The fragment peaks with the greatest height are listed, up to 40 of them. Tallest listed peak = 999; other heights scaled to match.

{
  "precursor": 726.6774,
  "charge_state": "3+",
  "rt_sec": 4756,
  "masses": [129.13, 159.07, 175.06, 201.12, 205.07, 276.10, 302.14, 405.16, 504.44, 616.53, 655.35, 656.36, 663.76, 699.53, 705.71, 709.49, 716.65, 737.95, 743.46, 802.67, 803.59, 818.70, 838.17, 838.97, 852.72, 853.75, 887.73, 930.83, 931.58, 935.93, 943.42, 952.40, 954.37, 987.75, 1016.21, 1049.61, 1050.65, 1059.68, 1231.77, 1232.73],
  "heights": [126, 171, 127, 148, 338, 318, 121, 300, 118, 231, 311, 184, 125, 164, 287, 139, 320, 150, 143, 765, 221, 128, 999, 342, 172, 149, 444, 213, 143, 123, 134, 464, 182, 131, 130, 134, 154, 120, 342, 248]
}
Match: M(ox)GAEVAGDSIGDEFKGYIFR (secure, 99%)
Modified residues: oxidation on M1; Precursor error: +0.2 ppm; Intensity explained: 58%; Bonds covered: 11 of 19; Taxon: Toxoplasma gondii; Neutral mass: 2177.010 Da; Stretches of unproven order: G7-D8, S9-I10, G11-D12, E13-K15, G16-F19
Peak identities: 175.06 = y1 +R; 655.35 = y5; 1059.68 = y8 +EFK; 1231.77 = y10 +GD; 616.53 = y10 2+; 716.65 = y12 2+ +SI; 802.67 = y14 2+ +GD; 838.17 = y15 2+ +A; 887.73 = y16 2+ +V; 952.40 = y17 2+ +E; 987.75 = y18 2+ +A; 1016.21 = y19 2+ +G; 205.07 = b2 +M(ox)G; 276.10 = b3 +A; 405.16 = b4 +E; 1232.73 = y10 13C

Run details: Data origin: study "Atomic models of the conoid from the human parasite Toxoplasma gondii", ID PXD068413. Species of origin: Toxoplasma gondii. Peptides were produced with trypsin as the protease. For these measurements the instrument was Orbitrap Eclipse. The fragment scans are low resolution (about ±0.5 m/z).